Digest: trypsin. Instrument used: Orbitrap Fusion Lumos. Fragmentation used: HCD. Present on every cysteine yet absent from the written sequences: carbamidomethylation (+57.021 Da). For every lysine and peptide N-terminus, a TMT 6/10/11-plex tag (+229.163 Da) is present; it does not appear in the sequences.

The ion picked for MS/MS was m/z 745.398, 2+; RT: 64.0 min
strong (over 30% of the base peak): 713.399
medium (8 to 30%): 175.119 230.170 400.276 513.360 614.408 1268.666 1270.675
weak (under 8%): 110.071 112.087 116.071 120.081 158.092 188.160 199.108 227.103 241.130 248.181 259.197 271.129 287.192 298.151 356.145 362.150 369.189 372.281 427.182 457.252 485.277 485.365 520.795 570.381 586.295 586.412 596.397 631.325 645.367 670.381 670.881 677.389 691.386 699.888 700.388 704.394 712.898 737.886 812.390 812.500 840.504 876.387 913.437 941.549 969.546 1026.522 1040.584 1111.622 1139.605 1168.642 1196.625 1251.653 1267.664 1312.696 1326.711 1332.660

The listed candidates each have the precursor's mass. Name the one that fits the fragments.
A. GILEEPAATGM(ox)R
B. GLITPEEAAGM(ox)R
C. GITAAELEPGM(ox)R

Final answer: B, GLITPEEAAGM(ox)R. Matched fragment ions of the b and y series: 6 for A, 11 for B and 5 for C.

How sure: 0.99
Peak labels: y(1) at 175.119 | y(8) at 876.387 | b(1) at 287.192 | b(2) at 400.276 | b(3) at 513.360 | b(4) at 614.408 | b(6) at 840.504 | b(7) at 969.546 | b(8) at 1040.584 | b(9) at 1111.622 | b(10) at 1168.642 | y(1)-NH3 at 158.092 | y(3)-NH3 at 362.150 | y(5)-CH4SO at 457.252 | y(6)-CH4SO at 586.295 | y(8)-CH4SO at 812.390 | y(9)-CH4SO at 913.437 | y(10)-CH4SO at 1026.522 | y(11)-CH4SO at 1139.605 | b(4)-H2O at 596.397 | a(1) at 259.197 | a(2) at 372.281 | a(3) at 485.365 | a(4) at 586.412 | a(6) at 812.500 | a(7) at 941.549 | precursor-CH4SO++ at 713.399 | internal PEE at 356.145 | internal PEEA at 427.182 | imm R-NH3 at 112.087 | tag ion at 230.170